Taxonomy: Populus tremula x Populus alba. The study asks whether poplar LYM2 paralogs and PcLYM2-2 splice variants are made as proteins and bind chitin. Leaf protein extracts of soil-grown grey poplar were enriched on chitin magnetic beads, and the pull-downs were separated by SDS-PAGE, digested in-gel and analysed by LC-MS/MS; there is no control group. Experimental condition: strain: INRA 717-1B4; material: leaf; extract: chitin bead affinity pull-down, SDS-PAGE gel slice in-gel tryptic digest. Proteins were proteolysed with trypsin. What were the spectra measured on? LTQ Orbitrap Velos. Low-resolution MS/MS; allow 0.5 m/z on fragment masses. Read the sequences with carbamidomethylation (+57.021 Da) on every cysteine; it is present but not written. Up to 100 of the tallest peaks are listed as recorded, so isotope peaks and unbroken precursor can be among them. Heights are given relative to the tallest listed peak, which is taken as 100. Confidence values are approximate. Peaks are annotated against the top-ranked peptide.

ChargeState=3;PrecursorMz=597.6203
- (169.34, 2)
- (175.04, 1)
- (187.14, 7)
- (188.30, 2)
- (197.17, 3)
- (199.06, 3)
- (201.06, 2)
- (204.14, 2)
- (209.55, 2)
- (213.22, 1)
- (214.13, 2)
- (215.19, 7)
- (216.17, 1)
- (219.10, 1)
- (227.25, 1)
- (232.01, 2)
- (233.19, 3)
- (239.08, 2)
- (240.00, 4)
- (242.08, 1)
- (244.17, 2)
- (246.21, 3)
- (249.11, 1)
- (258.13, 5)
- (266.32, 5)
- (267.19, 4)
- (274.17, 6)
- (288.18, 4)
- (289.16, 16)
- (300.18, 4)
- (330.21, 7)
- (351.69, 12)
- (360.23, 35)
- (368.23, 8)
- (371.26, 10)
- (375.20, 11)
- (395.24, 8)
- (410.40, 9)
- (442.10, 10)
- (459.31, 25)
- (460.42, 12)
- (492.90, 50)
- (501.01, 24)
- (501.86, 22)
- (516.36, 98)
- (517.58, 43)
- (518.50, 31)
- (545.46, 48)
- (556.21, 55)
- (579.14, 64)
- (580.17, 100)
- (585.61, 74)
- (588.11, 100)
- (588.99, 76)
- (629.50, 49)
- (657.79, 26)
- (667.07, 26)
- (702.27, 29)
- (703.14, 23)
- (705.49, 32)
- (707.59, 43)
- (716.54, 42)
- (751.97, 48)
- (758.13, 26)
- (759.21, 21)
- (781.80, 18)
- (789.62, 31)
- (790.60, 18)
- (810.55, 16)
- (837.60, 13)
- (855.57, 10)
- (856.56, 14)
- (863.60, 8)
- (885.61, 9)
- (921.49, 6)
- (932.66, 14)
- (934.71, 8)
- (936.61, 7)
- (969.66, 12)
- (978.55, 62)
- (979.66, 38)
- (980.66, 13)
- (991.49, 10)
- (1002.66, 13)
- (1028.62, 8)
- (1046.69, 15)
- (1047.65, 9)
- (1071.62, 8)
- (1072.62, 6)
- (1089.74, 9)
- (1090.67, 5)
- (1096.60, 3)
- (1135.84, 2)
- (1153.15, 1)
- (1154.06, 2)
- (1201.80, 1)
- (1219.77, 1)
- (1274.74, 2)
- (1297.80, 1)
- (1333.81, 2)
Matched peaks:
* 267.19 = b2
* 289.16 = y2
* 351.69 = y6++
* 360.23 = y3
* 368.23 = b3
* 395.24 = y7++
* 459.31 = y4
* 492.90 = b9-H2O++
* 516.36 = y5
* 545.46 = b10++
* 629.50 = b11-H2O++
* 657.79 = b12-H2O++
* 667.07 = b12++
* 702.27 = y6
* 707.59 = b13-H2O++
* 716.54 = b13++
* 751.97 = b14++
* 789.62 = y7
* 790.60 = y7 M+1
* 936.61 = y8
Likeliest peptide: HETASIDTFSWGVANR [high]
PTMs: none
Calculated mass: 1789.8384 Da
Precursor neutral mass: 1789.839 Da
Stretches of unproven order: H1-E2, A4-T8, N15-R16